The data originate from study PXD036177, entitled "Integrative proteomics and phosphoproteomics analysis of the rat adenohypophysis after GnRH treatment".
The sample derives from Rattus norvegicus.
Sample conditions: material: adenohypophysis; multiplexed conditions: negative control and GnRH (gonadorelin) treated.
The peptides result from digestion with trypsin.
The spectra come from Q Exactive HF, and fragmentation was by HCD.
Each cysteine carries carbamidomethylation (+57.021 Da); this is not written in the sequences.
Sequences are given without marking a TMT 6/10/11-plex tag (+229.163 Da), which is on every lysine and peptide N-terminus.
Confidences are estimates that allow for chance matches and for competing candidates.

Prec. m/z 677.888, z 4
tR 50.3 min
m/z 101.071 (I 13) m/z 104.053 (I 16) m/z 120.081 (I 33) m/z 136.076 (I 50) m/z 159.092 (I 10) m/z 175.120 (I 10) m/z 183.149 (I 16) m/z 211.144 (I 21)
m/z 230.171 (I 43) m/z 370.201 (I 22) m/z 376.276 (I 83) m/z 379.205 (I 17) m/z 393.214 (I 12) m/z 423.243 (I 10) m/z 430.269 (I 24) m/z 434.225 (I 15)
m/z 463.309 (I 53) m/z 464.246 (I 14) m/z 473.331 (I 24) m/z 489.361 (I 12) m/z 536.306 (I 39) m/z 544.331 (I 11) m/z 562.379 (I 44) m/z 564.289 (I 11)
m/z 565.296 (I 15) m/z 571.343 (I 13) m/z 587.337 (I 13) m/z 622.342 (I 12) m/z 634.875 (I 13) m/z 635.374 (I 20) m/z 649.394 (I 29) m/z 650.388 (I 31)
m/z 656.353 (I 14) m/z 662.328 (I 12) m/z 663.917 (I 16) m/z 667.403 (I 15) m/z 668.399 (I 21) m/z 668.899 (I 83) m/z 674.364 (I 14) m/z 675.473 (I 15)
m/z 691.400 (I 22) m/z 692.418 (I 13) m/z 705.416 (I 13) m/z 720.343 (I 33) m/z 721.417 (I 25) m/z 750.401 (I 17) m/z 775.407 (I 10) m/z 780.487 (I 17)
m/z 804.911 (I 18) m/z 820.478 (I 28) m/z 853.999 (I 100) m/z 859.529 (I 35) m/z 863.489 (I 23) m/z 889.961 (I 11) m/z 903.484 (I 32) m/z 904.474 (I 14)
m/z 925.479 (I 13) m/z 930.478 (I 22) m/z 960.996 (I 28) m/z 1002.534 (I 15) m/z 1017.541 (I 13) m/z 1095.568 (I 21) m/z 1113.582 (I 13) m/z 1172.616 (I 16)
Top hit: AASQSTQVPTVTEGVAAALLVSK and a sodium ion in place of a proton (+21.982 Da), position not fixed by the fragments - uncertain, 40% or other - uncertain, 60%
Observed mass: 2707.523 Da
Interpreted peaks: 376.276 y1, 463.309 y2, 562.379 y3, 675.473 y4, 705.416 y12^2, 853.999 y15^2, 587.337 b4, 674.364 b5, 775.407 b6, 903.484 b7, 1002.534 b8, 656.353 b5-H2O, 101.071 imm Q, 230.171 cleaved tag